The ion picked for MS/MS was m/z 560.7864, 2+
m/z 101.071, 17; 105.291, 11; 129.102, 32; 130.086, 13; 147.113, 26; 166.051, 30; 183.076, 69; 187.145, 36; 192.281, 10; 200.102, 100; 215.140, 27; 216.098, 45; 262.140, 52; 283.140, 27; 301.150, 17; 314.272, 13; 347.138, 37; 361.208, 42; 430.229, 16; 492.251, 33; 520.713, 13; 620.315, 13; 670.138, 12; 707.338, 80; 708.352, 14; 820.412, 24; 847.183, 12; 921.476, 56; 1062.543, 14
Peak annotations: 147.113 is y1, 262.140 is y2, 361.208 is y3, 492.251 is y4, 620.315 is y5, 707.338 is y6, 820.412 is y7, 921.476 is y8, 200.102 is b2, 301.150 is b3, 129.102 is y1-H2O, 130.086 is y1-NH3, 183.076 is b2-NH3, 283.140 is b3-H2O, 187.145 is internal TI-CO, 215.140 is internal TI, 216.098 is internal SQ, 347.138 is internal SQM, 430.229 is internal QTIS, 101.071 is imm Q
Best match: AQTISQMVDK 99%
Modifications: none
Elemental formula: C46H81N13O17S
Theoretical neutral mass: 1119.5594 Da
Explained intensity: 86%
Cleavages seen: 8 of 9
Source protein: UvrABC system protein A (uvrA, A0AAW4BB73)
Residues: 129-138
Organism: Vibrio anguillarum
Precursor neutral mass: 1119.558 Da
Order taken from the database: A1-Q2

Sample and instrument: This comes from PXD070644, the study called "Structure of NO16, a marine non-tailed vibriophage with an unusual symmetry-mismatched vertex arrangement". The study's record names Vibrio anguillarum and Elsinorevirus NO16. The sample: strain: NO16; material: purified virions; extract: S-Trap trypsin digestion; genome: MH730557. Protease for the digest: trypsin. MS2 spectra: HCD, acquired on Orbitrap Exploris 240.